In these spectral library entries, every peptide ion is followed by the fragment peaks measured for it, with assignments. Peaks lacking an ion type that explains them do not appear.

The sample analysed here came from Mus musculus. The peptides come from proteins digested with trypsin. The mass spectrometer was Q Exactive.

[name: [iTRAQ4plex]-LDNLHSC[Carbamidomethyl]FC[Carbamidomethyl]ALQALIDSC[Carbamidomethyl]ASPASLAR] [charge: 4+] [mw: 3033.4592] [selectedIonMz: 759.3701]
	101.071	6.9 immonium Q
	133.043	8.3 immonium C(cam)
	157.134	4.9 int AL-CO
	175.119	14.6 y(1)
	185.129	3.7 int AL
	200.103	3.9 int QA
	229.119	4.7 int ID
	232.075	4.5 int C[Carbamidomethyl]A
	238.119	4.1 int ASP-H2O
	242.150	5.6 int LQ
	246.156	5.3 y(2)
	248.070	4.4 int SC[Carbamidomethyl]
	256.130	6.3 int ASP
	307.685	5.9 y(6) 2+
	313.187	6.5 int ALQ
	319.108	4.8 int SC[Carbamidomethyl]A
	351.202	3.7 y(7) 2+
	359.241	3.7 y(3)
	369.209	4.5 b(5) 2+
	373.221	4.0 b(2)
	412.723	4.0 b(6) 2+
	446.273	8.6 y(4)
	483.734	5.0 b(7)-H2O 2+
	487.265	5.8 b(3)
	492.739	13.7 b(7) 2+
	517.310	8.6 y(5)
	566.274	19.1 b(8) 2+
	572.354	4.3 a(4)
	597.337	6.1 y(6)-NH3
	600.349	13.8 b(4)
	614.364	51.1 y(6)
	646.289	54.7 b(9) 2+
	681.808	100.0 b(10) 2+
	701.396	39.8 y(7)
	709.414	4.4 a(5)
	737.410	11.5 b(5)
	738.350	31.8 b(11) 2+
	772.433	34.4 y(8)
	802.380	34.9 b(12) 2+
	824.443	4.8 b(6)
	837.898	20.5 b(13) 2+
	932.464	14.5 y(9)
	1019.496	20.0 y(10)
	1116.513	4.6 y(11)-H2O
	1134.523	24.1 y(11)
	1247.608	7.8 y(12)
	1362.605	3.6 b(10)
	1475.693	3.3 b(11)
$$$$
Estimated confidence: 99%

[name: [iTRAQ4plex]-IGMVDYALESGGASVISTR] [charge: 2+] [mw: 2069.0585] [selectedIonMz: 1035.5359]
	104.053	11.1 immonium M
	136.076	20.5 immonium Y
	145.109	100.0 intact tag
	158.092	22.1 y(1)-NH3
	175.119	66.8 y(1)
	216.098	14.4 int GAS
	258.196	23.5 b(1)
	315.215	15.0 b(2)
	363.197	15.5 y(3)
	418.261	25.6 a(3)
	446.256	52.1 b(3)
	545.328	22.6 b(4)
	660.347	34.2 b(5)
	823.413	18.9 b(6)
	934.499	28.0 y(10)
	1410.718	23.2 y(14)
$$$$
Estimated confidence: 99%

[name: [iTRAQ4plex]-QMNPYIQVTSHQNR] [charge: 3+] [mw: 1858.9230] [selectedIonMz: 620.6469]
	101.071	5.8 immonium Q
	110.071	9.9 immonium H
	136.076	24.4 immonium Y
	145.109	33.2 intact tag
	175.119	17.3 y(1)
	273.168	23.2 b(1)
	326.146	10.0 int TSH
	404.208	9.9 b(2)
	417.220	8.4 y(3)
	518.252	100.0 b(3)
	554.279	10.5 y(4)
	615.301	13.6 b(4)
	641.312	12.2 y(5)
	742.359	34.8 y(6)
	750.372	10.9 a(5)
	778.368	32.8 b(5)
	841.427	23.8 y(7)
	891.451	10.3 b(6)
	952.464	10.4 y(8)-NH3
	969.485	22.9 y(8)
	1082.570	11.2 y(9)
$$$$
Estimated confidence: 99%

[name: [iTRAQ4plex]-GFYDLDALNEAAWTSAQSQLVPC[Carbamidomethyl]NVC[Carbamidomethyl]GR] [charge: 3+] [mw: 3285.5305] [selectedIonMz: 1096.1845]
	101.071	2.4 immonium Q
	136.076	2.3 immonium Y
	145.109	2.5 intact tag
	159.076	2.5 int SA
	159.092	22.5 immonium W
	175.119	5.9 y(1)
	198.087	3.2 int QS-H2O
	200.103	2.8 int AQ
	202.130	2.4 b(1)
	216.098	8.7 int QS
	226.082	3.0 int NE-H2O
	230.096	3.0 int PC[Carbamidomethyl]-CO
	232.140	3.4 y(2)
	244.093	6.5 int NE
	258.090	6.9 int PC[Carbamidomethyl]
	258.123	2.3 int AW
	275.081	2.5 int C[Carbamidomethyl]N
	287.134	2.5 int SAQ
	315.129	2.7 int NEA
	321.205	2.2 a(2)
	326.146	2.9 int QSQ-H2O
	329.181	4.4 int SQL
	344.158	2.5 int QSQ
	349.200	6.6 b(2)
	372.133	11.2 int PC[Carbamidomethyl]N
	374.148	3.1 int C[Carbamidomethyl]NV
	375.144	4.1 y(3)-NH3
	392.171	6.4 y(3)
	431.687	2.5 y(7) 2+
	471.202	9.3 int VPC[Carbamidomethyl]N
	484.267	5.0 a(3)
	491.238	3.6 y(4)
	512.263	8.3 b(3)
	588.254	2.3 y(5)-NH3
	605.282	5.9 y(5)
	627.290	38.7 b(4)
	740.374	11.0 b(5)
	765.314	5.7 y(6)
	845.339	8.5 y(7)-NH3
	855.401	44.7 b(6)
	862.365	100.0 y(7)
	926.438	41.4 b(7)
	961.434	14.1 y(8)
	1011.526	2.4 a(8)
	1039.522	17.4 b(8)
	1074.518	8.7 y(9)
	1153.564	7.5 b(9)
	1202.574	3.6 y(10)
	1282.608	8.7 b(10)
	1289.609	6.6 y(11)
	1353.644	7.8 b(11)
	1424.682	7.9 b(12)
$$$$
Estimated confidence: 99%